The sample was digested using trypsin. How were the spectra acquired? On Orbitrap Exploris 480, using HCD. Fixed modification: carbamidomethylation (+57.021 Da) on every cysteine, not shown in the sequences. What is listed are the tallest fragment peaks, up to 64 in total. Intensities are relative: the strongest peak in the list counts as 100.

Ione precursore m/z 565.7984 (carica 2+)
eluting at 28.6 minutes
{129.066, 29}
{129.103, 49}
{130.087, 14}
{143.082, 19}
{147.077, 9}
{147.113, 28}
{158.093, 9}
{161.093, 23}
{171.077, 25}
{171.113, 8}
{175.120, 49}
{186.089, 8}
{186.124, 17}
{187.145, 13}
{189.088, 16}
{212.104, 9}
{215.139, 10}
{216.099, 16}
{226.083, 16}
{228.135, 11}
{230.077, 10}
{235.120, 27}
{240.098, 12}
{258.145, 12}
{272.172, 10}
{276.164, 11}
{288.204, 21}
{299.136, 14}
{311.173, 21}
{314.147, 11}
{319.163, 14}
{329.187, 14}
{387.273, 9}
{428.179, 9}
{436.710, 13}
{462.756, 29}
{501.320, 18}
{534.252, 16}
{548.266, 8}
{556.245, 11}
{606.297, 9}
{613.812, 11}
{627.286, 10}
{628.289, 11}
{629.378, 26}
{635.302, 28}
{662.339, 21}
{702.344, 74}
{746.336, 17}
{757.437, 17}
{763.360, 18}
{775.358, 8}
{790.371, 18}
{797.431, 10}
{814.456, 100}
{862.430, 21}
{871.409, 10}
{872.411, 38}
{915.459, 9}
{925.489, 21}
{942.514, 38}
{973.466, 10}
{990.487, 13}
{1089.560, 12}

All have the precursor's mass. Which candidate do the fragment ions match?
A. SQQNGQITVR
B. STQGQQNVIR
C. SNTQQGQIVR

The answer is B, STQGQQNVIR.

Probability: 99%
Assignments: y1-NH3 (158.093) | a2 (161.093) | b2-H2O (171.077) | y1 (175.120) | b2 (189.088) | y2 (288.204) | b3-H2O (299.136) | internal-QGQ (314.147) | y3 (387.273) | y4 (501.320) | y5 (629.378) | y6 (757.437) | y7-NH3 (797.431) | y7 (814.456) | y8-NH3 (925.489) | y8 (942.514)